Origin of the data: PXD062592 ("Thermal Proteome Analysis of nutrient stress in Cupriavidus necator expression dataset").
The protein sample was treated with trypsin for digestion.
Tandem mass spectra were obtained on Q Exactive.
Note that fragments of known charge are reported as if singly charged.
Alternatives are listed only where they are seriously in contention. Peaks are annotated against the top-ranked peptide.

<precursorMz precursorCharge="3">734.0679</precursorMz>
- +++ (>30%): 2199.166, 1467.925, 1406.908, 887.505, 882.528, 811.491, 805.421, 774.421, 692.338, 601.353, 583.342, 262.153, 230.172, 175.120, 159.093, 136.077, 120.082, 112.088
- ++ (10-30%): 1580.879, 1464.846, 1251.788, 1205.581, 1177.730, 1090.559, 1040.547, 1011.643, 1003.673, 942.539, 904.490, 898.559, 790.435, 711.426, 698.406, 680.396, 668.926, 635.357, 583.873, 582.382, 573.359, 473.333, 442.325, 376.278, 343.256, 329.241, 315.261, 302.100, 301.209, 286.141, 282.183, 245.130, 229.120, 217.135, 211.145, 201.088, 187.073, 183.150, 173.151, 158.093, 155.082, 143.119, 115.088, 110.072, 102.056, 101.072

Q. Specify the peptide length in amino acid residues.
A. The peptide has 19 residues.

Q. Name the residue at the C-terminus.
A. R, arginine.

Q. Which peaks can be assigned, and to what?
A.
- y1, 175.120
- y2, 262.153
- y6, 692.338
- y7, 805.421
- y8, 904.490
- y10, 1090.559
- y11, 1205.581
- b1, 329.241
- b4, 601.353
- b5, 698.406
- b6, 811.491
- b7, 882.528
- y1-NH3, 158.093
- b4-H2O, 583.342
- b5-H2O, 680.396
- a4, 573.359
- PL-CO internal, 183.150
- GE internal, 187.073
- PL internal, 211.145
- PF-CO internal, 217.135
- LD internal, 229.120
- PF internal, 245.130
- PLA internal, 282.183
- LDG internal, 286.141
- DGE internal, 302.100
- imm(E), 102.056
- imm(R-NH3), 112.088
- imm(F), 120.082
- tag ion, 230.172

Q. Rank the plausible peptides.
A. (+229.16)-VNGTPLALDGEVLPFADSR (prob. 99%)

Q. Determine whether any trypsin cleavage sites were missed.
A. Zero missed sites.

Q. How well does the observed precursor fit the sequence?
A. Since the calculated m/z is 734.0652, the error works out to +3.6 ppm.

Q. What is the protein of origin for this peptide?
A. Conserved hypothetical membrane protein (H16_B2071, Q0JZH1), residues 220 to 238.